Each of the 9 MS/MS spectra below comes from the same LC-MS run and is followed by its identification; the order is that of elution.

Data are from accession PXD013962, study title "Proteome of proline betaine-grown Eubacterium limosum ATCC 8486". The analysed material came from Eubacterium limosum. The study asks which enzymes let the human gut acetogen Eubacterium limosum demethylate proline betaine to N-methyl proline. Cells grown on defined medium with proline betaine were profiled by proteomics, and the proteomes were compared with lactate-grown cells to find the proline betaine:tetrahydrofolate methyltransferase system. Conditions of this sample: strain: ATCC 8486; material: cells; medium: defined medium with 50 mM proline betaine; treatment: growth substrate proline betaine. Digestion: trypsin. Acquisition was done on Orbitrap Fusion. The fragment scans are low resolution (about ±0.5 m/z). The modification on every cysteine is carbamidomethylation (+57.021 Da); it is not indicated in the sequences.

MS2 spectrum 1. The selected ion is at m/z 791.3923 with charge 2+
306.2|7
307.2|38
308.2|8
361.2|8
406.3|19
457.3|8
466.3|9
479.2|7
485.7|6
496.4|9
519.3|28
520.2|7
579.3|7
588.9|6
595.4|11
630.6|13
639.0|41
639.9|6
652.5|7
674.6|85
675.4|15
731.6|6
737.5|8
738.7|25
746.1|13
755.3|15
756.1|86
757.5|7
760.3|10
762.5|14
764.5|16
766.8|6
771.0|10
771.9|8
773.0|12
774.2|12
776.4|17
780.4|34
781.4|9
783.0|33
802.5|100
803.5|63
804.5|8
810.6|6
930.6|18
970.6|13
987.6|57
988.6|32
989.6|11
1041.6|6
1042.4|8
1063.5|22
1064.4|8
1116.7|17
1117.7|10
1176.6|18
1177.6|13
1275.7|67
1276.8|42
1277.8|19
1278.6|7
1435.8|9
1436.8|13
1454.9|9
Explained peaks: 307.2 y2, 406.3 y3, 519.3 y4, 802.5 y7, 930.6 y8, 987.6 y9, 1116.7 y10, 639.0 y11(2+), 674.6 y12(2+), 756.1 y13(2+), 306.2 b3, 466.3 b4, 595.4 b5, 652.5 b6, 780.4 b7, 1063.5 b10, 1176.6 b11, 588.9 b11(2+), 1275.7 b12, 1435.8 b13, 970.6 y9-NH3, 762.5 b7-H2O, 520.2 y4+i, 781.4 b7+i, 803.5 y7+i, 988.6 y9+i, 1064.4 b10+i, 1117.7 y10+i, 1177.6 b11+i
Possible peptides: {"AYACEGKPSVLVCK": 0.99}

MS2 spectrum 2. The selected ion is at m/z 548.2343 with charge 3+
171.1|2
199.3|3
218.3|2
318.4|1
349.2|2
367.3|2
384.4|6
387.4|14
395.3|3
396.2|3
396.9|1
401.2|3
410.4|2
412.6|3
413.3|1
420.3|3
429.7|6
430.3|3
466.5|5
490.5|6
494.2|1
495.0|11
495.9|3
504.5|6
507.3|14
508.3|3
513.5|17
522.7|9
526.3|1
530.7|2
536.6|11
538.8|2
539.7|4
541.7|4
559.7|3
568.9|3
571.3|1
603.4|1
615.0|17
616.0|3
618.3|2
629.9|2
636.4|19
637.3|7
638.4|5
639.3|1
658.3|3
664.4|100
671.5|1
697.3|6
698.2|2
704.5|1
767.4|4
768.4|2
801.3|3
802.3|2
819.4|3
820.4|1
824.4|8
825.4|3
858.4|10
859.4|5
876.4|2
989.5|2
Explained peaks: 218.3 y2, 420.3 y4, 507.3 y5, 636.4 y6, 767.4 y7, 384.4 y7(2+), 824.4 y8, 430.3 b3, 819.4 b6, 876.4 b7, 504.5 b8(2+), 568.9 b9(2+), 801.3 b6-H2O, 858.4 b7-H2O, 989.5 b8-H2O, 508.3 y5+i, 637.3 y6+i, 768.4 y7+i, 802.3 b6-H2O+i, 820.4 b6+i, 825.4 y8+i, 859.4 b7-H2O+i
Possible peptides: {"EYHEPYGMESAMAK": 0.99}

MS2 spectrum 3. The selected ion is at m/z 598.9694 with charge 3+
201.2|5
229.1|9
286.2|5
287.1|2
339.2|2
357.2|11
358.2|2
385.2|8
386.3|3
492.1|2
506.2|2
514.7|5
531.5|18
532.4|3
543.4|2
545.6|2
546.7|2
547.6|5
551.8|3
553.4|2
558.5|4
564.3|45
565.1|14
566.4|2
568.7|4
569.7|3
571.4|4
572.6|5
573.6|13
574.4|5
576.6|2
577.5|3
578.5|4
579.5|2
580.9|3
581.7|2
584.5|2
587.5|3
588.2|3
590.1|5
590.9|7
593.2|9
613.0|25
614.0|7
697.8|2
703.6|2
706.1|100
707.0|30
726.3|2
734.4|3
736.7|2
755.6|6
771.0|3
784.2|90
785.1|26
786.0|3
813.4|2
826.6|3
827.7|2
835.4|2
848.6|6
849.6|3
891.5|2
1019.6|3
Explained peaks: 531.5 y9(2+), 613.0 y10(2+), 706.1 y11(2+), 755.6 y12(2+), 784.2 y13(2+), 848.6 y14(2+), 229.1 b2, 286.2 b3, 385.2 b4, 571.4 b5, 734.4 b6, 201.2 a2, 357.2 a4, 593.2 p-H2O(3+), 386.3 b4+i
Possible peptides: {"VEGVWYPSSEVHIHR": 0.90}

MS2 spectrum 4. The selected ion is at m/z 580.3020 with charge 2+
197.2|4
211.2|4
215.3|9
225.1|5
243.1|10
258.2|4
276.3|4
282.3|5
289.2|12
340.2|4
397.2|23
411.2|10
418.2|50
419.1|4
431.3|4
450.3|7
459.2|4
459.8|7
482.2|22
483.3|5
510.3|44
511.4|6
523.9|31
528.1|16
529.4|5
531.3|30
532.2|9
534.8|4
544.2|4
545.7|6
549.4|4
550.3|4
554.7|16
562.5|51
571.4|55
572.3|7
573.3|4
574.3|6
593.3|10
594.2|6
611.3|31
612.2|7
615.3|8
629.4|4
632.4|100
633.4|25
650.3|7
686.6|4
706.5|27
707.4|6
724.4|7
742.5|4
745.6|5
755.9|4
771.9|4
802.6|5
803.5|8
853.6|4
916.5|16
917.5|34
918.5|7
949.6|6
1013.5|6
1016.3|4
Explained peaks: 289.2 y2, 418.2 y3, 531.3 y4, 632.4 y5, 802.6 y7, 917.5 y8, 243.1 b2, 629.4 b6, 742.5 b7, 615.3 y5-NH3, 1013.5 y9-NH3, 225.1 b2-H2O, 340.2 b3-H2O, 397.2 b4-H2O, 510.3 b5-H2O, 611.3 b6-H2O, 724.4 b7-H2O, 215.3 a2, 571.4 p-H2O(2+), 419.1 y3+i, 511.4 b5-H2O+i, 532.2 y4+i, 612.2 b6-H2O+i, 633.4 y5+i, 918.5 y8+i
Possible peptides: {"EIDGLTIENR": 0.99}

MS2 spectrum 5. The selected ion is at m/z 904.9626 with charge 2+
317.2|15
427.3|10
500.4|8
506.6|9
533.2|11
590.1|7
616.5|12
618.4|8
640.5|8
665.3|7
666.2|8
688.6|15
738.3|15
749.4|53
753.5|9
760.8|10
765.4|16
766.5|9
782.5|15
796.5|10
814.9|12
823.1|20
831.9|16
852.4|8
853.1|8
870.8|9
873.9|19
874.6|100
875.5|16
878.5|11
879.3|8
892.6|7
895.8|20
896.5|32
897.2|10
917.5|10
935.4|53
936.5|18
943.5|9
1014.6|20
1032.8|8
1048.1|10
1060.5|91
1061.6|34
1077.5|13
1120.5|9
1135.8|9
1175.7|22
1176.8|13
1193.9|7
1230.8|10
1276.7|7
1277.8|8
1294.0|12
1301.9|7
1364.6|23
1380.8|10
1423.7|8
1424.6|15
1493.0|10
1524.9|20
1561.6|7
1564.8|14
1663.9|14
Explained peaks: 317.2 y3, 874.6 y8, 1060.5 y10, 1175.7 y11, 1423.7 y13, 1524.9 y14, 533.2 b5, 749.4 b7, 935.4 b9, 1364.6 b13, 782.5 b15(2+), 427.3 y4-H2O, 1663.9 y16-NH3, 616.5 b6-H2O, 917.5 b9-H2O, 1014.6 b10-H2O, 831.9 b16(2+) or y16-H2O(2+), 895.8 p-H2O(2+), 875.5 y8+i, 936.5 b9+i, 1061.6 y10+i, 1176.8 y11+i
Possible peptides: {"KGVTFTDGEPFNAQAVK": 0.99}

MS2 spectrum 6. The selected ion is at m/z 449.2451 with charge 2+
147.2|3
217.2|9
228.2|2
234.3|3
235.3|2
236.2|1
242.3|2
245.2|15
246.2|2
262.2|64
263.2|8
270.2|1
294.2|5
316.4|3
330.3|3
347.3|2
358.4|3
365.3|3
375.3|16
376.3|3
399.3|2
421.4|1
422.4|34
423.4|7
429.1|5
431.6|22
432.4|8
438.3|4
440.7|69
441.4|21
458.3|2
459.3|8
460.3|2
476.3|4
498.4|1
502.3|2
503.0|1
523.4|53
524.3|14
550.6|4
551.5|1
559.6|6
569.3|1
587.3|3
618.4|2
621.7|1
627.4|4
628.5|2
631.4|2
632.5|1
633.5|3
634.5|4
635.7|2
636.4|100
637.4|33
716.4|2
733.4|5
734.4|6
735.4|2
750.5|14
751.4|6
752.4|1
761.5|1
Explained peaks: 147.2 y1, 294.2 y2, 365.3 y3, 422.4 y4, 523.4 y5, 636.4 y6, 750.5 y7, 262.2 b2, 375.3 b3, 476.3 b4, 751.4 b7, 618.4 y6-H2O, 245.2 b2-NH3, 358.4 b3-NH3, 458.3 b4-H2O, 459.3 b4-NH3, 587.3 b6-NH3, 734.4 b7-NH3, 234.3 a2, 440.7 p-H2O(2+), 376.3 b3+i, 423.4 y4+i, 460.3 b4-NH3+i, 524.3 y5+i, 637.4 y6+i, 735.4 b7-NH3+i, 752.4 b7+i
Possible peptides: {"FNLTGAFK": 0.99}

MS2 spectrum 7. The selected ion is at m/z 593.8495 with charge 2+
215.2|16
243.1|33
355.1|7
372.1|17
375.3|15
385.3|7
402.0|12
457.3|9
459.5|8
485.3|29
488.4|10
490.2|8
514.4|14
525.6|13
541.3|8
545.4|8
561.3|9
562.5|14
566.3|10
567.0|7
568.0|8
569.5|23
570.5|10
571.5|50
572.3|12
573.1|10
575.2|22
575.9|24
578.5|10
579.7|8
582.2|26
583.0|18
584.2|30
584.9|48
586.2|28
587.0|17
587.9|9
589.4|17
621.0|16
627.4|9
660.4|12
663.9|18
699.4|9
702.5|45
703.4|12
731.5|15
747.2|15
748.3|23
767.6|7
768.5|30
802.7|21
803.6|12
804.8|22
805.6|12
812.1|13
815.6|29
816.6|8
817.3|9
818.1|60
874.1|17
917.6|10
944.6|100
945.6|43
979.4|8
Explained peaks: 375.3 y3, 488.4 y4, 589.4 y5, 702.5 y6, 815.6 y7, 944.6 y8, 243.1 b2, 372.1 b3, 485.3 b4, 699.4 b6, 355.1 b3-NH3, 215.2 a2, 457.3 a4, 584.9 p-H2O(2+), 703.4 y6+i, 816.6 y7+i, 945.6 y8+i
Possible peptides: {"IEEIITILDK": 0.99}

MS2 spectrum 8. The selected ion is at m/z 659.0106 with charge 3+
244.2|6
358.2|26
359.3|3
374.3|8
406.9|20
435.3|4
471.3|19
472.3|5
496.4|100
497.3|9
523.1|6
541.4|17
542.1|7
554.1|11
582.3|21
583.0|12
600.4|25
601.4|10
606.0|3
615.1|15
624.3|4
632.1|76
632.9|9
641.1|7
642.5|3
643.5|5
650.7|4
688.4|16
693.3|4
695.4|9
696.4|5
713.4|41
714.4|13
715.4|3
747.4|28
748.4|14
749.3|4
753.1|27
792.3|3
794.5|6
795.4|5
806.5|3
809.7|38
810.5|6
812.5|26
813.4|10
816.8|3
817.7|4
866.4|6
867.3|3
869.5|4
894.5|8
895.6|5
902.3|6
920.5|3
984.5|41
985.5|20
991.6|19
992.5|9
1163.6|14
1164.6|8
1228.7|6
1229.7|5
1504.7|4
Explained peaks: 244.2 y2, 358.2 y3, 600.4 y5, 747.4 y6, 374.3 y6(2+), 894.5 y7, 991.6 y8, 496.4 y8(2+), 554.1 y9(2+), 1163.6 y10, 632.1 y11(2+), 902.3 y16(2+), 713.4 b7, 812.5 b8, 406.9 b8(2+), 869.5 b9, 435.3 b9(2+), 984.5 b10, 541.4 b11(2+), 1228.7 b12, 615.1 b12(2+), 809.7 b15(2+), 866.4 b16(2+), 695.4 b7-H2O, 794.5 b8-H2O, 606.0 b12-H2O(2+), 471.3 y4 or b5, 688.4 y12(2+) or b13(2+), 753.1 y13(2+) or b14(2+), 359.3 y3+i, 601.4 y5+i, 714.4 b7+i, 748.4 y6+i, 813.4 b8+i, 895.6 y7+i, 985.5 b10+i, 992.5 y8+i, 1164.6 y10+i, 1229.7 b12+i
Possible peptides: {"TAGIQEIVGDPFFEINPK": 0.99}

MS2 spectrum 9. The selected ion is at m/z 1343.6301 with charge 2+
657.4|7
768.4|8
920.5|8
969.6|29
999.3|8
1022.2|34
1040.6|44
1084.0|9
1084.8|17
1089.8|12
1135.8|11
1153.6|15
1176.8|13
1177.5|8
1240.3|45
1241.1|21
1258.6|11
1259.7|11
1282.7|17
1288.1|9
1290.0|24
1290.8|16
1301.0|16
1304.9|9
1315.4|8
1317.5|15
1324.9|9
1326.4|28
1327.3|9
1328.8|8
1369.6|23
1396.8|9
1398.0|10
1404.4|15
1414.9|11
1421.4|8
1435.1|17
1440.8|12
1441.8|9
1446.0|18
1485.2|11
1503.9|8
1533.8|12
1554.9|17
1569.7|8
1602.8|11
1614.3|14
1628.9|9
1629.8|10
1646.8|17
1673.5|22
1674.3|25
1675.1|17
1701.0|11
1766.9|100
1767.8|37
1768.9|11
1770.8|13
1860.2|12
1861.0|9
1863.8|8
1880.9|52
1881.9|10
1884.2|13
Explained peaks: 768.4 y6, 969.6 y8, 1040.6 y9, 1153.6 y10, 1282.7 y11, 1369.6 y12, 1440.8 y13, 1554.9 y14, 1766.9 y16, 1880.9 y17, 920.5 b8, 1317.5 b12, 1533.8 b14, 1646.8 b15, 1863.8 y17-NH3, 657.4 b6-H2O, 1628.9 b15-H2O, 1701.0 b16-NH3, 1441.8 y13+i, 1767.8 y16+i, 1881.9 y17+i
Possible peptides: {"FTLEAIMNPDNASEIASNYEDITK": 0.90}